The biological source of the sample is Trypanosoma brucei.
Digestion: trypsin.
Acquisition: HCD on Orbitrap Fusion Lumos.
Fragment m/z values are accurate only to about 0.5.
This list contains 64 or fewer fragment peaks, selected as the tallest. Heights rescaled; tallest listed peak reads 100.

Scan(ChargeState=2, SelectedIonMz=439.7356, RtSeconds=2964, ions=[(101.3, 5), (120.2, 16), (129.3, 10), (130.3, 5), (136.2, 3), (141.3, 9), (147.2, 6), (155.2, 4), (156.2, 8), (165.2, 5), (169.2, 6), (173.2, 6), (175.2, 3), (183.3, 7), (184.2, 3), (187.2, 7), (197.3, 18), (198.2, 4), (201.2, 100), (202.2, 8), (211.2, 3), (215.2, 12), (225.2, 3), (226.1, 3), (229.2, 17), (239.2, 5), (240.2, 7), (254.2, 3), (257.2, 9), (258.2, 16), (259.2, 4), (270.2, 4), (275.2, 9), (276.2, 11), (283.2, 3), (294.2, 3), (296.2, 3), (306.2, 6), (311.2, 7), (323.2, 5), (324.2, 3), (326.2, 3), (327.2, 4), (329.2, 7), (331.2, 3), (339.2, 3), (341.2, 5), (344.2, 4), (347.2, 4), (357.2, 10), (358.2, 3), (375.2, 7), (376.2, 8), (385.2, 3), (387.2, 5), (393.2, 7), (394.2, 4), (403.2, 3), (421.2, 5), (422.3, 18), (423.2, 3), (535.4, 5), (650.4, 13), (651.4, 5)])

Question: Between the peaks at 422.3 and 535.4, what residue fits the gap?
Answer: The residue mass of leucine or isoleucine (L/I) is 113.1, which matches the gap of 113.1.

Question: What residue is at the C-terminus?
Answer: Lysine, K.

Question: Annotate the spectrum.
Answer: 147.2 (y(1) +K), 275.2 (y(2) +Q), 422.3 (y(3) +F), 535.4 (y(4) +L), 650.4 (y(5) +D), 229.2 (b(2) +DI), 344.2 (b(3) +D), 257.2 (y(2)-H2O), 258.2 (y(2)-NH3), 211.2 (b(2)-H2O), 326.2 (b(3)-H2O), 201.2 (a(2)), 120.2 (F immonium), 423.2 (y(3) isotope), 651.4 (y(5) isotope)

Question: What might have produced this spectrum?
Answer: DIDLFQK, fairly high, 95%

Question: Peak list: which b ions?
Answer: b2 and b3.

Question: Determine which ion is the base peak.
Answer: The identity of the m/z 201.2 peak is a(2): the first 2 residues (DI), charge 1+, minus CO.

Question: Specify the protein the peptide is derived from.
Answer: Uncharacterized protein (Tb08.29H22.400, Q57W10), residues 243 to 249.

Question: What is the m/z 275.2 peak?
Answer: The ion observed at m/z 275.2 is y(2). It represents the last 2 residues (QK), charge 1+.